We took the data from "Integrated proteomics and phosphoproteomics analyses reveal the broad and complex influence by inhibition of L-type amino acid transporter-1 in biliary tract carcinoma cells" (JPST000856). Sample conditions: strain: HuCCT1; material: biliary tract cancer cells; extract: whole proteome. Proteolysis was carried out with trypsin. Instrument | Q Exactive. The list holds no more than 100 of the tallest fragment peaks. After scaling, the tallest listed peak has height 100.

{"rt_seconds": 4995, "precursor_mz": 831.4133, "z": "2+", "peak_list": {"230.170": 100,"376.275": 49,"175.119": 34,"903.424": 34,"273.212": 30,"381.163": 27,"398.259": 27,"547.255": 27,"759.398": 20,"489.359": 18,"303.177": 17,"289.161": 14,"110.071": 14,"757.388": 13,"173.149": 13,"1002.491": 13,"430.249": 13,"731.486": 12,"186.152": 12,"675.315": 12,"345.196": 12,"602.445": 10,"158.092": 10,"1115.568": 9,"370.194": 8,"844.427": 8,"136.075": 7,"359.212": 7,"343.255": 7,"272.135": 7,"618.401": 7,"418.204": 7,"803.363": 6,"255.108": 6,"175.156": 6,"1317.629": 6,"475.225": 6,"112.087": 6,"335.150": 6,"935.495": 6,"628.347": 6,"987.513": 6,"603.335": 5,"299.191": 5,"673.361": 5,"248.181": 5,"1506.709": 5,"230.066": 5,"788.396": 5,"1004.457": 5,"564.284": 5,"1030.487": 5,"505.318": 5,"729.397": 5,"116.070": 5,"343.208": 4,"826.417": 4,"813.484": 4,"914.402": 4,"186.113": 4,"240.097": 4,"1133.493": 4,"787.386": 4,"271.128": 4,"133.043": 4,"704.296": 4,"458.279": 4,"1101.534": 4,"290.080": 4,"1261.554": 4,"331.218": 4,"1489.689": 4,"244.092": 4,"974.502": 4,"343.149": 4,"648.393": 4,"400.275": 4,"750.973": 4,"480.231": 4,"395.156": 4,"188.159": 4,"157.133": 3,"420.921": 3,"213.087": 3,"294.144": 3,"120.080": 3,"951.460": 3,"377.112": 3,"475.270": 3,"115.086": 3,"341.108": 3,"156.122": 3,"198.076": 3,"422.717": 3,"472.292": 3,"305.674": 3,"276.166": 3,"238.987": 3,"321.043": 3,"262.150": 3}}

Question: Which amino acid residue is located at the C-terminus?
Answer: It is arginine (R).

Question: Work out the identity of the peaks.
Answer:
112.087,R-17 immonium
158.092,y1-17
175.119,y1
230.170,cleaved tag
272.135,y2-17
289.161,y2
345.196,b1
418.204,y3
547.255,b3
675.315,b4
759.398,y6
788.396,b5
903.424,b6
974.502,a7
987.513,y8
1002.491,b7
1115.568,b8
1317.629,y11

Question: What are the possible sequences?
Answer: (tmt)-DSDQLDVIQ(deam)ENR
Reliability: 85%

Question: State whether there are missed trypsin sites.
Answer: No missed cleavages.

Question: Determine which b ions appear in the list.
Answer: b1, b3, b4, b5, b6, b7 and b8.

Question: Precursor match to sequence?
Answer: With a calculated m/z of 831.4126, the error comes to +0.8 ppm.

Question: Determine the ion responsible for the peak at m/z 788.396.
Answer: The peak at m/z 788.396 is the ion b5, which here means the first 5 residues (DSDQL), charge 1+.